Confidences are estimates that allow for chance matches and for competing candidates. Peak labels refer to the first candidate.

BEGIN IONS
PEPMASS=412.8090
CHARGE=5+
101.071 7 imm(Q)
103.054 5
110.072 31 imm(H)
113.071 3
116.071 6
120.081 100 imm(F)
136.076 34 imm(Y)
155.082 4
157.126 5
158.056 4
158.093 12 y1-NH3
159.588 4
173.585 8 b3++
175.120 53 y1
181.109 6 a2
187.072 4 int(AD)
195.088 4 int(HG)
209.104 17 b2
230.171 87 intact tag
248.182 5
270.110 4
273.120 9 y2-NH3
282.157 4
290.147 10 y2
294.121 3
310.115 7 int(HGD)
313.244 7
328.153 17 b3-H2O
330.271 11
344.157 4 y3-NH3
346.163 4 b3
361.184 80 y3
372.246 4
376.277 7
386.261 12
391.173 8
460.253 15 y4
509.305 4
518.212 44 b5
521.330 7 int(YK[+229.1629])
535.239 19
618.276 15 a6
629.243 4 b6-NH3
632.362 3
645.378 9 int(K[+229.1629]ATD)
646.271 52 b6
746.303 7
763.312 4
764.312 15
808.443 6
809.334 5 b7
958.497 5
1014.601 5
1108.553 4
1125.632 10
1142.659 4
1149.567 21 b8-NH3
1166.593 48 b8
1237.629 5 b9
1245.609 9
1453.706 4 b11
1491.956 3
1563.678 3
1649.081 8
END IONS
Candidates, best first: {"HAHGDQYK[+229.1629]ATDFVADR": "99%"}
Mods: a TMT 6/10/11-plex tag on K8
Theoretical neutral mass: 2059.0074 Da
Bond coverage: 12 of 15
Protein match: Isocitrate dehydrogenase [NADP], mitochondrial (IDH2, P48735)
Order not shown by the fragments: H1-A2, G4-D5, T10-D11

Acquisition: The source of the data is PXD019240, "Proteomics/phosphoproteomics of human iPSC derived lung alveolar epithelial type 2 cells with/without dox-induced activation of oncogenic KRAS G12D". Sample source (organism): Homo sapiens. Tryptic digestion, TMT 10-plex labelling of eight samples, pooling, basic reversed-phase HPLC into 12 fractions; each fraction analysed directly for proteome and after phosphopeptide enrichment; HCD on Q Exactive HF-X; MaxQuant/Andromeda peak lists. Experimental condition: strain: iPSC line with NKX2-1 GFP and SFTPC tdTomato reporters; material: iPSC-derived alveolar epithelial type 2 cells; genotype: doxycycline-inducible KRAS G12D in AAVS1; extract: whole proteome; tmt mix: doxycycline vs vehicle. The digestion used trypsin. For these measurements the instrument was Q Exactive HF-X. Note that fragments of known charge are reported as if singly charged.